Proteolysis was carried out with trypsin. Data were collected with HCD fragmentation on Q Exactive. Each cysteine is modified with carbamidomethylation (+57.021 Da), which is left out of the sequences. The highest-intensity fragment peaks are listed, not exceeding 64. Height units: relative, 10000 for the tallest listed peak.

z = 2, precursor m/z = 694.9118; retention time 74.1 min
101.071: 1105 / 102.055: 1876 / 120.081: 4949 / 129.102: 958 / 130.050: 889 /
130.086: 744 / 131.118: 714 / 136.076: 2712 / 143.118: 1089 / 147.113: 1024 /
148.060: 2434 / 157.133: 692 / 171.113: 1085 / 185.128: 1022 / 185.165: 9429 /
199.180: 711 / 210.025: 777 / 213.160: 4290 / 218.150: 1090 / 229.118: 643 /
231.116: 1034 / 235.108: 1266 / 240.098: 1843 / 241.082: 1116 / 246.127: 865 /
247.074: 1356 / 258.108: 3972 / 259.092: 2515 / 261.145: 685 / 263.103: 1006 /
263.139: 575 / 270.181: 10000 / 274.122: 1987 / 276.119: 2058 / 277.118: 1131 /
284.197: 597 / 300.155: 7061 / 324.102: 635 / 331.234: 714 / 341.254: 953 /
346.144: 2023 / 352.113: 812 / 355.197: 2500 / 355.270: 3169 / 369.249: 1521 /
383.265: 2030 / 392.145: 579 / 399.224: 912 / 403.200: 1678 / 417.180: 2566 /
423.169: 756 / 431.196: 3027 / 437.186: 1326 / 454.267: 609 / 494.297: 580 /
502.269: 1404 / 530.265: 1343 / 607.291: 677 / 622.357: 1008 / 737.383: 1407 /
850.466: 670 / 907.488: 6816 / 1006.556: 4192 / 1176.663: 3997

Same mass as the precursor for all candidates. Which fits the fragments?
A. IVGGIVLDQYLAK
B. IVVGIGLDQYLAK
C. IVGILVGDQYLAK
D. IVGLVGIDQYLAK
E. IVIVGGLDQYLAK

Choose D, IVGLVGIDQYLAK. b and y ions with a match: 10 for A, 11 for B, 11 for C, 13 for D and 10 for E.

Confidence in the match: high, 99%
Peak annotations: y1 at 147.113; y2 at 218.150; y3 at 331.234; y4 at 494.297; y5 at 622.357; y6 at 737.383; y7 at 850.466; y8 at 907.488; y9 at 1006.556; y11 at 1176.663; b2 at 213.160; b3 at 270.181; b4 at 383.265; y1-H2O at 129.102; y1-NH3 at 130.086; a2 at 185.165; a4 at 355.270; internal-GL-CO at 143.118; internal-LA-CO at 157.133; internal-GL at 171.113; internal-LA at 185.128; internal-ID at 229.118; internal-VGLV at 369.249; immonium Q at 101.071; immonium Y at 136.076